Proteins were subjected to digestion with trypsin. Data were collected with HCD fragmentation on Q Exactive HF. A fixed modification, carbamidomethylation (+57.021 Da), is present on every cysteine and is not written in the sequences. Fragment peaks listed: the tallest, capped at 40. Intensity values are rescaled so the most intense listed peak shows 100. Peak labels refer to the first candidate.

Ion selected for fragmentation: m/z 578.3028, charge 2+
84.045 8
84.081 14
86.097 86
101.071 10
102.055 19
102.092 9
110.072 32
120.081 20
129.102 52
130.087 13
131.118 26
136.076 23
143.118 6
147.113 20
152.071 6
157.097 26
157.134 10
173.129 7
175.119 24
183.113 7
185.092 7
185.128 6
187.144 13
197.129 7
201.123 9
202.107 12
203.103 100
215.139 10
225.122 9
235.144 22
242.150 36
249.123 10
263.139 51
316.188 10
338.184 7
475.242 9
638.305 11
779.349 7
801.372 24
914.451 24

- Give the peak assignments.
  175.119 is y1; 338.184 is y2; 475.242 is y3; 638.305 is y4; 801.372 is y5; 914.451 is y6; 242.150 is b2; 225.122 is b2-NH3; 84.045 is imm Q-NH3; 86.097 is imm L/I; 101.071 is imm Q; 110.072 is imm H; 136.076 is imm Y

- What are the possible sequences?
  1. LQIYYHYR (prob. 99%)

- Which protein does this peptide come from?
  Putative phospholipase B-like 3 (Y54F10AM.8, Q9BL07, Caenorhabditis elegans), residues 116 to 123.

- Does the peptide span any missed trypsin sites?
  No missed sites.

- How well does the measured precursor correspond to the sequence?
  m/z (calc) = 578.3009; error = +3.3 ppm.